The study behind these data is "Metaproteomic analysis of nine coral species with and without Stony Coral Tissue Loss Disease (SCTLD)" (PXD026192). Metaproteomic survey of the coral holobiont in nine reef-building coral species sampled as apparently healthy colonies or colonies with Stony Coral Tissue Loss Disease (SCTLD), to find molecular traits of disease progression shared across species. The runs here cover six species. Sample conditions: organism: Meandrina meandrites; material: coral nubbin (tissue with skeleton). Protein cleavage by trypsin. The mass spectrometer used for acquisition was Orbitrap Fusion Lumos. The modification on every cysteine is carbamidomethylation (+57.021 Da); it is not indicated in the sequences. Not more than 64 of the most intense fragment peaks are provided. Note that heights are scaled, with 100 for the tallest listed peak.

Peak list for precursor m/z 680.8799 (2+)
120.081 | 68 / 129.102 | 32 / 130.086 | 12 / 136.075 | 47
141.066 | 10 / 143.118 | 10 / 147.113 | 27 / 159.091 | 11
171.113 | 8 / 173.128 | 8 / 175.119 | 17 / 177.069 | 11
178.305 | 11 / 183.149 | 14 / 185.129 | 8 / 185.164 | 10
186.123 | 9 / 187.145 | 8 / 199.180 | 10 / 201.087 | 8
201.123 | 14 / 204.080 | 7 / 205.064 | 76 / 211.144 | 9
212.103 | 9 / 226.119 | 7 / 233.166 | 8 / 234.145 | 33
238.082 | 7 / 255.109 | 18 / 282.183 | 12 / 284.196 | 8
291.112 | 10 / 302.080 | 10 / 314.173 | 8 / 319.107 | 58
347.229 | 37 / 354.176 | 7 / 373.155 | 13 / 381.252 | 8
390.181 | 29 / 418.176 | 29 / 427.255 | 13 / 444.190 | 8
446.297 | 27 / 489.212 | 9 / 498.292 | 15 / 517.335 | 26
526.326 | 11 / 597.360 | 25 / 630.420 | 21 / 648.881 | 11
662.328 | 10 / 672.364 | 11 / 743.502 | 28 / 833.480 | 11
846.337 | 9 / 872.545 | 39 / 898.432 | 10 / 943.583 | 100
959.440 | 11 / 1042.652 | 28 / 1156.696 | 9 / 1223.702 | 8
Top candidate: unassigned